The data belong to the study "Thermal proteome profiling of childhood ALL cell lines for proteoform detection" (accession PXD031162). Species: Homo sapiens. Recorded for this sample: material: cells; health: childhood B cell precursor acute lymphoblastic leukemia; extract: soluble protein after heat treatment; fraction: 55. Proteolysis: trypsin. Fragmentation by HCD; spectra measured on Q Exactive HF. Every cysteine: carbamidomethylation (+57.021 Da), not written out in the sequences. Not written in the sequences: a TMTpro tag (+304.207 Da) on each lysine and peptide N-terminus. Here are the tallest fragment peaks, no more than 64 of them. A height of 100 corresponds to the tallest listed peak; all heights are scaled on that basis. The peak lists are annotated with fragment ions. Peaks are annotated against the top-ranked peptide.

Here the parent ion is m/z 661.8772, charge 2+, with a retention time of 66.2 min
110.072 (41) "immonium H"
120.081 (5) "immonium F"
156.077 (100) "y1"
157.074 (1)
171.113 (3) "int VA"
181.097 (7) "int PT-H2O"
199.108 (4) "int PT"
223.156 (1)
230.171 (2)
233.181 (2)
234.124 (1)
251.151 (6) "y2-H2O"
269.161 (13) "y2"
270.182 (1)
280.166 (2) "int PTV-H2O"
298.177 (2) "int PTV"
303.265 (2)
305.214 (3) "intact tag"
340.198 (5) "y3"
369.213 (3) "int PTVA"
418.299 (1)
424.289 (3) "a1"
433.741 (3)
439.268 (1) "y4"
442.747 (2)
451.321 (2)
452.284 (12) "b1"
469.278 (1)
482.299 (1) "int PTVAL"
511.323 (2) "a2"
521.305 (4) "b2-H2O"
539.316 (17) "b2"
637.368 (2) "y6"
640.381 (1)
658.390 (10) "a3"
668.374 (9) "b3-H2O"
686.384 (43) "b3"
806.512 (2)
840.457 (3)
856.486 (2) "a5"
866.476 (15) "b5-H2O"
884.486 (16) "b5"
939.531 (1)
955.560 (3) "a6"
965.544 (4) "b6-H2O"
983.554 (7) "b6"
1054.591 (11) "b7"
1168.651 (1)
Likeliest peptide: FSFPTVALH, secure, 99%
Mods: only the fixed ones | Share of listed intensity explained: 93% | Bonds covered: 7 of 8 | Organism: Homo sapiens | Neutral mass: 1321.740 Da | Cleavage: one end was not made by the enzyme | Order not shown by the fragments: P4-T5